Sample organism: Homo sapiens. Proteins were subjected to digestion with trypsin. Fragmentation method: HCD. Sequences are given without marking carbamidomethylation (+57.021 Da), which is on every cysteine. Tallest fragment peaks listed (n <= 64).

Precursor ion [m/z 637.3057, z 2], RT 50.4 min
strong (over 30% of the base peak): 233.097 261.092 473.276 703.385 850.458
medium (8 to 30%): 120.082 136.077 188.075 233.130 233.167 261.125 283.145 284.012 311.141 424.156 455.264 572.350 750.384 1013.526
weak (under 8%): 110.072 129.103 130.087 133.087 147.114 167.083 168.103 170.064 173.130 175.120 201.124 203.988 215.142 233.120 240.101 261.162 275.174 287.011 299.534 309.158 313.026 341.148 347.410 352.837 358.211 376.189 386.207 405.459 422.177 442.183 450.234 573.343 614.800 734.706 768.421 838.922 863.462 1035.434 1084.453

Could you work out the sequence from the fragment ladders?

The precursor ion at m/z 637.3057 carries charge 2+, so its neutral mass is 1272.597 Da.

From the C-terminus, the y series, with water plus one proton (19.018) as its origin:
y1 147.114: +128.096 = K
y2 275.174: +128.060 = Q
y4 473.276: +198.102 = a mass that would fit P + T
y5 572.350: +99.074 = V
y6 703.385: +131.035 = M
y7 850.458: +147.073 = F
y8 1013.526: +163.068 = Y
From the last y ion to the intact peptide (MH+): 260.08 = a mass that would fit E + M

b series | from N-terminus | start H+ (1.007):
b2 261.092: +260.085 = a mass that would fit E + M
b3 424.156: +163.064 = Y

These steps get as far as (260.085 Da)YFMV(198.102 Da)QK, leaving the gaps open.

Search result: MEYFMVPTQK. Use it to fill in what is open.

Gap 260.085 -> ME (260.083)
Gap 198.102 -> PT (198.100)
The whole peptide comes to 1272.588 Da, against 1272.597 measured.

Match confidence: 99%
Ions assigned: 147.114 [y1], 275.174 [y2], 473.276 [y4], 572.350 [y5], 703.385 [y6], 850.458 [y7], 1013.526 [y8], 261.092 [b2], 424.156 [b3], 129.103 [y1-H2O], 130.087 [y1-NH3], 358.211 [y3-H2O], 455.264 [y4-H2O], 233.097 [a2], 283.145 [internal-YF-CO], 311.141 [internal-YF], 442.183 [internal-YFM], 120.082 [imm F], 136.077 [imm Y]